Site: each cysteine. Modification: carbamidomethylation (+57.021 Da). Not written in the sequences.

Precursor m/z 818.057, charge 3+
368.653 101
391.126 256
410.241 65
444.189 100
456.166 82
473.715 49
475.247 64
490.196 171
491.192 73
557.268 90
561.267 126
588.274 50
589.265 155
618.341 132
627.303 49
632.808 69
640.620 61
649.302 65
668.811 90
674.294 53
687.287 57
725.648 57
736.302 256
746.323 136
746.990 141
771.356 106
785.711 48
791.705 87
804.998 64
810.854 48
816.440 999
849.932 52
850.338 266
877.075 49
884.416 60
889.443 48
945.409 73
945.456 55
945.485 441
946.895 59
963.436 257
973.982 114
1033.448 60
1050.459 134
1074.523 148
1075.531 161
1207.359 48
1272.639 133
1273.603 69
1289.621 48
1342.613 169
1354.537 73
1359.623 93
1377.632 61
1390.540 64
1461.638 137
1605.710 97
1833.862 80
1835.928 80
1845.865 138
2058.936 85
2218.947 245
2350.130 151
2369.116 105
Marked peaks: 618.34 y5 | 816.44 y7 +PT | 945.49 y8 +E | 1074.52 y9 +E | 1289.62 y11 +NT | 391.13 b3 +DM(ox)Q | 490.20 b4 +V | 589.27 b5 +V | 736.30 b6 +M(ox) | 850.34 b8 +GG | 963.44 b9 +L | 1050.46 b10 +S | 849.93 y16-H2O^2+ | 1845.87 y17-H2O | 945.41 b9-H2O | 1033.45 b10-NH3 | 561.27 a5 | 1075.53 y9 isotope
Leading candidate: DM(ox)QVVM(ox)GGLSLNTEEPTEQTIK [very high]
Modified residues: oxidation on M2 and oxidation on M6
Calculated monoisotopic mass: 2451.1509 Da
Share of listed intensity explained: 50%
Bond coverage: 12 of 21
Source protein: trypsin (habp2, A0A8D0D7H9)
Observed mass: 2451.149 Da
Residues the ladder does not order: D1-Q3, N12-T13, P16-T17, E18-K22

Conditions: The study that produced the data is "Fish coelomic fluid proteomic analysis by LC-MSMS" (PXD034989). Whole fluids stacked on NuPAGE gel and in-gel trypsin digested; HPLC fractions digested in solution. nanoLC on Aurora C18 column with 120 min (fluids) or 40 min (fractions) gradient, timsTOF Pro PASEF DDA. Proteins were subjected to digestion with trypsin. MS used: timsTOF Pro.